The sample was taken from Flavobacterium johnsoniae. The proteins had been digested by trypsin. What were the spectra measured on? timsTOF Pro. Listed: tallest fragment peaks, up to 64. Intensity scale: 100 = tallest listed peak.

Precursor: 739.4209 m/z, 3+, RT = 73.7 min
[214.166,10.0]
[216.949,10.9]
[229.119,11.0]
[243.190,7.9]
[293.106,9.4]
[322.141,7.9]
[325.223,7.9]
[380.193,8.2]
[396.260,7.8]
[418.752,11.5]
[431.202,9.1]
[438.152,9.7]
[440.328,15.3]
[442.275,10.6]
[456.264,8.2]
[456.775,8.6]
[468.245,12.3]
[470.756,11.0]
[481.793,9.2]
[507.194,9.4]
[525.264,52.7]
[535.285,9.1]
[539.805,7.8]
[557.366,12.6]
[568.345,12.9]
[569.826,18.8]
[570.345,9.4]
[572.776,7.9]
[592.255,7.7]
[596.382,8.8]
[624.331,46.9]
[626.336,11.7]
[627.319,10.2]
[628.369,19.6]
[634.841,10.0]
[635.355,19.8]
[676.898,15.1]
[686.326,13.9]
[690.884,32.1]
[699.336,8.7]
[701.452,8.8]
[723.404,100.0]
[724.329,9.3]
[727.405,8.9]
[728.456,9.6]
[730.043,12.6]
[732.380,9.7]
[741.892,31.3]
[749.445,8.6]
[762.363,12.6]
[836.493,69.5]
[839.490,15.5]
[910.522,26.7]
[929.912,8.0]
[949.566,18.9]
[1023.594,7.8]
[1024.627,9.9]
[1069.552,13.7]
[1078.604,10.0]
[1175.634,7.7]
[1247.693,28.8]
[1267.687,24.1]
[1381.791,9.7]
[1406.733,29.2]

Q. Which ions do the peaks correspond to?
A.
y4+ 468.245
y5+ +G 525.264
y6+ +V 624.331
y7+ +V 723.404
y8+ +I 836.493
y8++ 418.752
y9+ +I 949.566
y10+ +E 1078.604
y10++ 539.805
b4+ 440.328
b8+ 839.490
b9+ +A 910.522
b11++ +LD 569.826
b12+ +E 1267.687
b13++ +I 690.884
y11-H2O+ 1175.634
internal LD 229.119
internal YGT 322.141

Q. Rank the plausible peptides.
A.
1) VVLKPSSQALDEIIVVGYGTK - secure, 99%

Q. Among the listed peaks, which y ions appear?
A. y4, y5, y6, y7, y8, y9 and y10.

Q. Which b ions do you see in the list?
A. b4, b8, b9, b11, b12 and b13.

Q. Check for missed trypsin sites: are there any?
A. No.

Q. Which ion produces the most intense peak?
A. m/z 723.404 is assigned as y7+, that is, the last 7 residues (VVGYGTK), charge 1+.